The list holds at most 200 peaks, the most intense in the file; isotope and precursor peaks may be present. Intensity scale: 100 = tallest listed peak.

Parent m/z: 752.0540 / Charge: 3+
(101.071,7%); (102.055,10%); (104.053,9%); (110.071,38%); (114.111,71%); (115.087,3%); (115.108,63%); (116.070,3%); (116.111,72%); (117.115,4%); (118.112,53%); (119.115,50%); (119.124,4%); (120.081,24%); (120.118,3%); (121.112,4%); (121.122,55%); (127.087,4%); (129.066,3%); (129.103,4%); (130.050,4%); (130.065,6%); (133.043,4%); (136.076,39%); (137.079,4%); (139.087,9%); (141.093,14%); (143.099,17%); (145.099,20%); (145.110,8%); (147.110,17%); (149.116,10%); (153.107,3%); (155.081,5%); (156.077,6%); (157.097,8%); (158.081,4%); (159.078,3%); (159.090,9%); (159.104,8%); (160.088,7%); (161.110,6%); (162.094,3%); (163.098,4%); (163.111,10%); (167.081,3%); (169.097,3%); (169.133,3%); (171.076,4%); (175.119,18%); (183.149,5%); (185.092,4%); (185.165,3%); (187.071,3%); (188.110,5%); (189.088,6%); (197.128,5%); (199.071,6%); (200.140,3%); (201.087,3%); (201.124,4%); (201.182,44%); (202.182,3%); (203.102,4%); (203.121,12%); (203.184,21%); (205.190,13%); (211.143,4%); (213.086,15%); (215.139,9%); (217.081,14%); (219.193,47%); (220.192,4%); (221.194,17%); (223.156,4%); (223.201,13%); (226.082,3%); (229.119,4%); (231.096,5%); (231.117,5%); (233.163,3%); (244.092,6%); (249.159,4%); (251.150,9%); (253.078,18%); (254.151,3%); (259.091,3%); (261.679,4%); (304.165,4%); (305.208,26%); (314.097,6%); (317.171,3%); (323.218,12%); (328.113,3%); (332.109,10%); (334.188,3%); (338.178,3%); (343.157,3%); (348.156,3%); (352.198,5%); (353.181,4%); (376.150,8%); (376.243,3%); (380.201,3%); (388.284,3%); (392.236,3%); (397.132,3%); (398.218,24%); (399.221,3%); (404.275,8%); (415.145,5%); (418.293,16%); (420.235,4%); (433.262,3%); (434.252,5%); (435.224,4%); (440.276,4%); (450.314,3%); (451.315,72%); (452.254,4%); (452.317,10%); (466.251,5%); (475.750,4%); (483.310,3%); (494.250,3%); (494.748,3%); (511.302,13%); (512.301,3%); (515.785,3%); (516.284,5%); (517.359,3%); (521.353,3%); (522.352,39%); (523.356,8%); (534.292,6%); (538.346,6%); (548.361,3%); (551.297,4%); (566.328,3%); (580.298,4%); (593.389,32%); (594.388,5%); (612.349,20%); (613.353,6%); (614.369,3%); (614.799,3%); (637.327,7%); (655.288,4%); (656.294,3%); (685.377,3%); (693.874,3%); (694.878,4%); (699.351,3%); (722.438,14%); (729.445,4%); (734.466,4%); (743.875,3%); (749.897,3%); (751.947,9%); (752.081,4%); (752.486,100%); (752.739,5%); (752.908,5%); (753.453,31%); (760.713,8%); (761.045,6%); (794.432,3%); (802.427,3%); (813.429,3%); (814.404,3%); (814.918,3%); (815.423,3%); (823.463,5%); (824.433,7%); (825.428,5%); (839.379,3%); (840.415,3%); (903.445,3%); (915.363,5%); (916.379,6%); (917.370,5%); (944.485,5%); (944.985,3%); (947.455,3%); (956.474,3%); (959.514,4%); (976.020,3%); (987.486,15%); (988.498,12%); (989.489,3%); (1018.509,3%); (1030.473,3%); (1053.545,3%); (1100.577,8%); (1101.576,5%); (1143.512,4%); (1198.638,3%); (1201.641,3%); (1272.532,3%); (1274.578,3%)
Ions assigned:
  451.315 y1
  522.352 y2
  261.679 y2^2
  593.389 y3
  722.438 y4
  1053.545 y7
  398.218 b3
  511.302 b4
  612.349 b5
  824.433 b7
  987.486 b8
  494.250 b8^2
  1100.577 b9
  1201.641 b10
  380.201 b3-18
  233.163 a2
  483.310 a4
  314.097 int TDD-18
  332.109 int TDD
  334.188 int HLT-18
  352.198 int HLT
  376.150 int PDY
  102.055 immonium E
  110.071 immonium H
  136.076 immonium Y
  114.111 reporter ion
  115.108 reporter ion
  116.111 reporter ion
  117.115 reporter ion
  118.112 reporter ion
  119.115 reporter ion
  120.118 reporter ion
  121.112 reporter ion
  121.122 reporter ion
  137.079 immonium Y 13C
  399.221 b3 13C
  452.317 y1 13C
  494.748 b8^2 13C
  512.301 b4 13C
  523.356 y2 13C
  594.388 y3 13C
  613.353 b5 13C
  988.498 b8 13C
  1101.576 b9 13C
Sequence: FIHLTPDYLTDDTEAAK[+304.2054] (99%)
Modifications: an iTRAQ 8-plex tag on K17 | Chemical formula: C95[13C]7H156N23[15N]O33 | Theoretical neutral mass: 2253.1472 Da | Precursor mass error: -3.1 ppm | Share of listed intensity explained: 43% | Cleavages seen: 11 of 16 | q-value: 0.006 | Organism: Penaeus vannamei | Order not shown by the fragments: F1-H3, P6-D7, D11-T13

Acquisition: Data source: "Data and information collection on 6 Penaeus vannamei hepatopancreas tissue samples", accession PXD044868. The sample originates from Penaeus vannamei. Sample conditions: material: hepatopancreas; treatment: white spot syndrome virus infection; time: 12 h post infection. Proteins were subjected to digestion with trypsin. Recorded on Q Exactive HF.